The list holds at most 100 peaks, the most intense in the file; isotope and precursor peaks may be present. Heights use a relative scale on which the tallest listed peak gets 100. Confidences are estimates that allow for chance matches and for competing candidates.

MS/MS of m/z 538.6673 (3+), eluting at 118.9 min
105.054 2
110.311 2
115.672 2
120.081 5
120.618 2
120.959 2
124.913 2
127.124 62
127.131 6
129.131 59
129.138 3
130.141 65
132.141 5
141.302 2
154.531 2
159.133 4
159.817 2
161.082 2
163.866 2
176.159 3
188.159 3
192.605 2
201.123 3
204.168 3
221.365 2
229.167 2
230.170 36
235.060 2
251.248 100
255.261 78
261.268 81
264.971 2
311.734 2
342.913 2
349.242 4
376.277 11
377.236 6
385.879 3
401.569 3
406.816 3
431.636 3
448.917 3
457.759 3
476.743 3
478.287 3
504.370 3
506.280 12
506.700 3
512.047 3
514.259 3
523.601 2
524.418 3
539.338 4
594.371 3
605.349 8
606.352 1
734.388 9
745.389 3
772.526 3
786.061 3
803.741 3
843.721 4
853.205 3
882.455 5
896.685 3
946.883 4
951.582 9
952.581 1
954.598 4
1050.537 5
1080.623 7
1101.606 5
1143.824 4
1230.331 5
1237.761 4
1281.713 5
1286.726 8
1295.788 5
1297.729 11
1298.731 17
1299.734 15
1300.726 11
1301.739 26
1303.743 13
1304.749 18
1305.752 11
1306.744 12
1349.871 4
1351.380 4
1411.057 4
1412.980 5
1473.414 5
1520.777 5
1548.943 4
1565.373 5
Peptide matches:
#1 [+229.1629]-FEVEFK[+229.1629]K[+229.1629]: 90%
Mods: a TMT 6/10/11-plex tag on the N-terminus, a TMT 6/10/11-plex tag on K6 and a TMT 6/10/11-plex tag on K7
Molecular formula: C69[13C]12H127N12[15N]3O18
Monoisotopic mass: 1612.9797 Da
Precursor mass error: +0.2 ppm
Share of listed intensity explained: 32%
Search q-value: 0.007
Taxon: Mytilus galloprovincialis
Order not fixed by the main ion series: F5-K6
Ions assigned:
120.081: immonium F
127.124: tag reporter
127.131: tag reporter
129.131: tag reporter
129.138: tag reporter
130.141: tag reporter
230.170: whole tag
349.242: a1
376.277: y1
377.236: b1
478.287: a2
506.280: b2
605.349: b3
606.352: b3 isotope
734.388: b4
1237.761: y6

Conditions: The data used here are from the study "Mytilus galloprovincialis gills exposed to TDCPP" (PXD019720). The sample under study is from Mytilus galloprovincialis. Sample conditions: run type: fraction series; material: gills; mixed conditions: control, solvent control (acetone) and TDCPP 10 µg/L at 7 and 28 days; extract: high pH reversed-phase peptide fraction; fraction: fraction 6. The sample was digested using trypsin. Analysis was carried out on LTQ Orbitrap Elite.